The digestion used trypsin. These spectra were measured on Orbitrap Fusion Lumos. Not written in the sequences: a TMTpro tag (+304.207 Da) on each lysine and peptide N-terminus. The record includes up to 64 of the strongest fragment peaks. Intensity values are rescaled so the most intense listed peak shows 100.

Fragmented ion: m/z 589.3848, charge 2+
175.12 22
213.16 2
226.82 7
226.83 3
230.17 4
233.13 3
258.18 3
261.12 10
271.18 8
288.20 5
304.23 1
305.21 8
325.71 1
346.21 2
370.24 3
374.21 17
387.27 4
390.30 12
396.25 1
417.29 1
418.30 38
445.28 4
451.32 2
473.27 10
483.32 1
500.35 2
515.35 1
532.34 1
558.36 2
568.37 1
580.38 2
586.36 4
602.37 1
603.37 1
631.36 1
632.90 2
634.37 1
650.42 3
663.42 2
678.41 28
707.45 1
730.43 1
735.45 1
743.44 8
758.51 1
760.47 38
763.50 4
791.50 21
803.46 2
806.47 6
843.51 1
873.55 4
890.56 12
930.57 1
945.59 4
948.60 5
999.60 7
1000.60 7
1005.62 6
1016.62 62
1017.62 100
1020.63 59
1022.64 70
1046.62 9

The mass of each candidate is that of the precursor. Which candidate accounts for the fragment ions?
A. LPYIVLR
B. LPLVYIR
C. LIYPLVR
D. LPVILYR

Candidate A: LPYIVLR.

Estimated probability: 0.99
What each peak is: 760.47: y6, 418.30: b1, 678.41: b3, 175.12: y1, 791.50: b4, 374.21: internal PYI, 390.30: a1, 890.56: b5, 473.27: internal PYIV, 305.21: whole tag, 271.18: y2-NH3, 743.44: y6-NH3, 288.20: y2, 586.36: internal PYIVL, 763.50: a4, 387.27: y3, 650.42: a3, 370.24: y3-NH3, 663.42: y5, 500.35: y4, 580.38: precursor-H2O^2, 515.35: b2, 483.32: y4-NH3